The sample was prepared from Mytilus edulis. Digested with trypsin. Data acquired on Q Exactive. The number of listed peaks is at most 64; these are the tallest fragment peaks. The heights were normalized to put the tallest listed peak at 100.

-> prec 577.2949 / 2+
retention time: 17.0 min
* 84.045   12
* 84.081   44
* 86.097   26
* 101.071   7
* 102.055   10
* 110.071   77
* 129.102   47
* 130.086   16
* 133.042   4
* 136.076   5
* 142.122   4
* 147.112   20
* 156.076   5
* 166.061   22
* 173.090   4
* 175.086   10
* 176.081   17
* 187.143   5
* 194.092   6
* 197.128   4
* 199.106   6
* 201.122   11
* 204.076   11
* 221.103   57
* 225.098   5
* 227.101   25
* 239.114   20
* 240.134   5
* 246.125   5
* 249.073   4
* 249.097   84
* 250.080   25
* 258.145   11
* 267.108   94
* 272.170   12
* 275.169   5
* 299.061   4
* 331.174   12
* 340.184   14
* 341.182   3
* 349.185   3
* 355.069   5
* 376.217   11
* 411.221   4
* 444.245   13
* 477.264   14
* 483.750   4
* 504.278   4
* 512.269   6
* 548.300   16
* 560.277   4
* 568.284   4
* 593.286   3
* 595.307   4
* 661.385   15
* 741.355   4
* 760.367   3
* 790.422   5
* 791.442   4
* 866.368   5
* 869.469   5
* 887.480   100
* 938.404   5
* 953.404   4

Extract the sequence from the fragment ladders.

With a charge of 2+, the precursor at m/z 577.2949 amounts to 1152.575 Da as a neutral molecule.

With water plus a proton (19.018) as the starting point, the y ladder from the C-terminus reads:
y1 147.112: +128.094 = K
y2 275.169: +128.057 = Q
y3 376.217: +101.048 = T
y4 477.264: +101.047 = T
y5 548.300: +71.036 = A
y6 661.385: +113.085 = L/I
y7 790.422: +129.037 = E
y8 887.480: +97.058 = P
Final y -> MH+: 266.10 = possibly E + H (order not shown)

These steps get as far as [266.10]PELATTQK, leaving the gaps open. Any L could be I.

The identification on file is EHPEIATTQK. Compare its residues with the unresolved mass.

266.10 Da is EH, whose residues add up to 266.102.
Whole peptide: calculated 1152.578 Da, measured 1152.575.

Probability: 0.99
Peak assignments:
| m/z | ion |
|---|---|
| 84.045 | imm(E-H2O) |
| 84.081 | imm(K-NH3) |
| 86.097 | imm(L/I) |
| 101.071 | imm(Q) |
| 102.055 | a1 |
| 110.071 | imm(H) |
| 129.102 | y1-H2O |
| 130.086 | y1-NH3 |
| 147.112 | y1 |
| 173.090 | AT internal |
| 199.106 | PE-CO internal |
| 227.101 | PE internal |
| 239.114 | a2 |
| 249.097 | b2-H2O |
| 258.145 | y2-NH3 |
| 267.108 | b2 |
| 275.169 | y2 |
| 340.184 | PEI internal |
| 376.217 | y3 |
| 411.221 | PEIA internal |
| 444.245 | y8^2 |
| 477.264 | y4 |
| 512.269 | PEIAT internal |
| 548.300 | y5 |
| 568.284 | prec-H2O^2 |
| 661.385 | y6 |
| 760.367 | b7-H2O |
| 790.422 | y7 |
| 869.469 | y8-H2O |
| 887.480 | y8 |